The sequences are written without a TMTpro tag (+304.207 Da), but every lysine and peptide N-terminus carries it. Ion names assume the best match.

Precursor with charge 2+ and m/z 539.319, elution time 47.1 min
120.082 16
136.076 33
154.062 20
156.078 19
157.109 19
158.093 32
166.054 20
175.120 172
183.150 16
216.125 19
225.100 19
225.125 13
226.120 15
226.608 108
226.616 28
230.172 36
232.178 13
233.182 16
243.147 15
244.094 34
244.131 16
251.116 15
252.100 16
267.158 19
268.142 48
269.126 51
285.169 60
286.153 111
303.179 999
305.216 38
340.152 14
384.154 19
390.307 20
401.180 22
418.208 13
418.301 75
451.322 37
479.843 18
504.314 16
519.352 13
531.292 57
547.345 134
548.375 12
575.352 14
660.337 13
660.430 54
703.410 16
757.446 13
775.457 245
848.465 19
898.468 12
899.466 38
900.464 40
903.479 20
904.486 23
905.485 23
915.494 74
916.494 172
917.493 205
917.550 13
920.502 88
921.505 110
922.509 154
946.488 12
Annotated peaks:
* 175.120 = y1 +R
* 303.179 = y3 +AG
* 418.208 = y4 +D
* 531.292 = y5 +L
* 660.337 = y6 +E
* 418.301 = b1 +L
* 547.345 = b2 +E
* 660.430 = b3 +L
* 775.457 = b4 +D
* 157.109 = y1-H2O
* 158.093 = y1-NH3
* 285.169 = y3-H2O
* 286.153 = y3-NH3
* 401.180 = y4-NH3
* 757.446 = b4-H2O
* 390.307 = a1
* 519.352 = a2
* 244.094 = int. DAG
* 305.216 = tag ion
Sequence: LELDAGR (98%)
Molecular formula: C40[13C]7H81N11[15N]2O15
From protein: Neurexin-1 (Nrxn1, Q9CS84)
Protein's organism: Mus musculus
Neutral mass: 1076.623 Da
Residues whose order the peaks leave open: A5-G6

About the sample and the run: Biological source: Mus musculus. Recorded for this sample: run type: fraction series; material: neocortex; fraction: basic pH fraction 54. Proteins were subjected to digestion with trypsin. MS instrument: Orbitrap Exploris 480 | fragmentation: HCD.